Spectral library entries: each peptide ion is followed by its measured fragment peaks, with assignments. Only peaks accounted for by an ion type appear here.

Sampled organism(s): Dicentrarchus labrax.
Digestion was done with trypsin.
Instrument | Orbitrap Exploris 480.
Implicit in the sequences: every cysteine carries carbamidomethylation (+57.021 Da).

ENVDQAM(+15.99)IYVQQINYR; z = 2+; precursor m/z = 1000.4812
pic 136.076 / 9 (immonium Y)
pic 175.119 / 19 (y1)
pic 186.123 / 5 (NV-CO internal)
pic 214.117 / 4 (NV internal)
pic 215.101 / 4 (VD internal)
pic 216.097 / 6 (a2)
pic 219.078 / 3 (AM(+15.99) internal)
pic 226.082 / 22 (b2-H2O)
pic 244.093 / 52 (b2)
pic 325.151 / 18 (b3-H2O)
pic 338.182 / 12 (y2)
pic 343.162 / 13 (b3)
pic 347.139 / 5 (QAM(+15.99) internal)
pic 440.178 / 15 (b4-H2O)
pic 452.225 / 35 (y3)
pic 457.204 / 5 (NVDQ internal)
pic 458.190 / 7 (b4)
pic 462.163 / 9 (DQAM(+15.99) internal)
pic 565.309 / 20 (y4)
pic 568.237 / 10 (b5-H2O)
pic 569.224 / 6 (b5-NH3)
pic 586.246 / 6 (b5)
pic 639.273 / 24 (b6-H2O)
pic 657.285 / 11 (b6)
pic 693.369 / 29 (y5)
pic 786.306 / 12 (b7-H2O)
pic 787.295 / 9 (b7-NH3)
pic 804.319 / 9 (b7)
pic 821.427 / 64 (y6)
pic 917.399 / 6 (b8)
pic 920.495 / 52 (y7)
pic 1066.535 / 6 (y8-NH3)
pic 1083.558 / 100 (y8)
pic 1196.644 / 48 (y9)
pic 1279.678 / 30 (y10-CH4SO)
pic 1343.679 / 27 (y10)
pic 1350.720 / 31 (y11-CH4SO)
pic 1414.716 / 25 (y11)
pic 1478.777 / 8 (y12-CH4SO)
pic 1479.782 / 8 (y12-CH4SO iso1)
pic 1542.761 / 7 (y12)
pic 1593.809 / 12 (y13-CH4SO)
pic 1657.810 / 11 (y13)
Estimated confidence: 0.99

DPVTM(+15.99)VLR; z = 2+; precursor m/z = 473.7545
pic 158.093 / 10 (y1-NH3)
pic 175.119 / 52 (y1)
pic 185.092 / 70 (a2)
pic 213.087 / 48 (b2)
pic 288.203 / 17 (y2)
pic 294.145 / 6 (b3-H2O)
pic 312.156 / 16 (b3)
pic 387.272 / 19 (y3)
pic 407.237 / 8 (y7-H2O++)
pic 416.242 / 19 (y7++)
pic 470.309 / 15 (y4-CH4SO)
pic 534.310 / 21 (y4)
pic 571.357 / 77 (y5-CH4SO)
pic 635.355 / 100 (y5)
pic 670.425 / 39 (y6-CH4SO)
pic 734.423 / 41 (y6)
Estimated confidence: 0.99

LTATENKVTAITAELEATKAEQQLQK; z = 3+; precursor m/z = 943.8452
pic 129.102 / 100 (y1-H2O)
pic 130.086 / 29 (y1-NH3)
pic 147.112 / 65 (y1)
pic 187.144 / 28 (a2)
pic 197.128 / 27 (b2-H2O)
pic 215.139 / 37 (b2)
pic 257.162 / 18 (y2-H2O)
pic 258.145 / 29 (y2-NH3)
pic 268.165 / 33 (b3-H2O)
pic 275.171 / 35 (y2)
pic 302.135 / 17 (ATE internal)
pic 388.255 / 22 (y3)
pic 498.264 / 13 (b5-H2O)
pic 515.284 / 20 (b10++)
pic 537.301 / 14 (y9++)
pic 572.821 / 25 (y10++)
pic 613.338 / 25 (b12-H2O++)
pic 644.364 / 16 (y5)
pic 648.862 / 24 (b13-H2O++)
pic 693.876 / 15 (y12++)
pic 722.389 / 23 (b14++)
pic 722.895 / 37 (b14++ iso1)
pic 758.399 / 29 (b7)
pic 773.406 / 30 (y6)
pic 844.453 / 91 (y7)
pic 857.480 / 45 (b8)
pic 937.832 / 36 (precursor-H2O+++)
pic 958.513 / 15 (b9)
pic 972.547 / 36 (y8)
pic 987.038 / 30 (y18++)
pic 1011.564 / 16 (b10-H2O)
pic 1029.570 / 38 (b10)
pic 1036.577 / 39 (y19++)
pic 1073.593 / 49 (y9)
pic 1093.577 / 16 (b21++)
pic 1142.650 / 35 (b11)
pic 1144.650 / 59 (y10)
pic 1157.631 / 33 (b22++)
pic 1222.176 / 15 (y22++)
pic 1273.665 / 58 (y11)
pic 1386.757 / 17 (y12)
pic 1387.757 / 26 (y12 iso1)
pic 1443.771 / 21 (b14)
pic 1515.792 / 22 (y13)
pic 1687.891 / 21 (y15)
Estimated confidence: 0.99

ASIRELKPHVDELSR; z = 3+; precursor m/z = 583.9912
pic 158.092 / 10 (y1-NH3)
pic 175.119 / 43 (y1)
pic 375.235 / 10 (y3)
pic 428.215 / 31 (y7++)
pic 448.274 / 16 (b8++)
pic 476.745 / 90 (y8++)
pic 504.279 / 36 (y4)
pic 516.802 / 92 (b9++)
pic 557.311 / 13 (b5)
pic 566.339 / 36 (b10++)
pic 577.992 / 23 (precursor-H2O+++)
pic 578.322 / 34 (precursor-NH3+++)
pic 619.305 / 82 (y5)
pic 623.857 / 11 (b11++)
pic 642.392 / 13 (a6)
pic 670.385 / 26 (b6)
pic 688.377 / 8 (b12++)
pic 718.373 / 100 (y6)
pic 731.400 / 8 (y12-NH3++)
pic 798.485 / 94 (b7)
pic 855.430 / 39 (y7)
pic 952.487 / 32 (y8)
Estimated confidence: 0.99

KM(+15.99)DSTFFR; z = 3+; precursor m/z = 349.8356
pic 120.081 / 100 (immonium F)
pic 158.093 / 6 (y1-NH3)
pic 175.119 / 33 (y1)
pic 212.139 / 6 (b2-CH4SO)
pic 235.130 / 7 (y3++)
pic 248.139 / 6 (a2)
pic 305.160 / 10 (y2-NH3)
pic 322.187 / 74 (y2)
pic 460.185 / 8 (b4-H2O)
pic 469.255 / 52 (y3)
pic 478.195 / 5 (b4)
pic 561.232 / 5 (b5-H2O)
pic 579.242 / 5 (b5)
Estimated confidence: 0.99